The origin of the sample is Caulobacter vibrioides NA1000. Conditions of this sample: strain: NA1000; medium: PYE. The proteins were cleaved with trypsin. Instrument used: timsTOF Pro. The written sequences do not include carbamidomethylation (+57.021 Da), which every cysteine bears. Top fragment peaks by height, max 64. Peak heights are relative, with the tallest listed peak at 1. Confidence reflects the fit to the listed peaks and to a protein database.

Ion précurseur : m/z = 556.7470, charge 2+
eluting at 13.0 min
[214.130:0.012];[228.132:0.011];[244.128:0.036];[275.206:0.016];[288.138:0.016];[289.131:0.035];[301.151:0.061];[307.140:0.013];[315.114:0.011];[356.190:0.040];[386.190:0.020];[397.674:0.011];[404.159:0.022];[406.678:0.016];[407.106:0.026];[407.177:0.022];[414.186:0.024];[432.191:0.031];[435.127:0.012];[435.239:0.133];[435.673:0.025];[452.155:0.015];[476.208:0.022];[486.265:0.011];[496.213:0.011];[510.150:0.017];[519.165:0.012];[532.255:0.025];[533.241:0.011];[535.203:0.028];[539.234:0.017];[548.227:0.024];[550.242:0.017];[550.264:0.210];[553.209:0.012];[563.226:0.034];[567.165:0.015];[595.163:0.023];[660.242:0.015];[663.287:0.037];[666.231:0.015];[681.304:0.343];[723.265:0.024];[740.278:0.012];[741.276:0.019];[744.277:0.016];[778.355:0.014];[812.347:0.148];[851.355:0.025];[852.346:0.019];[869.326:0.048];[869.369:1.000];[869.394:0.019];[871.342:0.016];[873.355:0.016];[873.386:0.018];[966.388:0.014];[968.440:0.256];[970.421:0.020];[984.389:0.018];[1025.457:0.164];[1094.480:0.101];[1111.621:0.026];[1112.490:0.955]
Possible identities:
1) SGVGMMDCKK: near certain
Precursor mass error: -2.7 ppm; Intensity explained: 84%; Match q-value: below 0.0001; Species: Caulobacter vibrioides; Neutral mass: 1111.479 Da
Annotation: b3 244.128, y2 275.206, internal-VGM 288.138, internal-CK 289.131, b4 301.151, y6-H2O(2+) 397.674, internal-DCK 404.159, y6(2+) 406.678, internal-MDC 407.106, b5-H2O 414.186, b5 432.191, y3 435.239, y8-NH3(2+) 476.208, y4-H2O 532.255, y4-NH3 533.241, internal-MDCK 535.203, precursor-NH3(2+) 548.227, y4 550.264, b6 563.226, b7-H2O 660.242, y5-H2O 663.287, y5 681.304, y6 812.347, y7-H2O 851.355, y7-NH3 852.346, y7 869.369, b9 966.388, y8 968.440, y9 1025.457, precursor 1112.490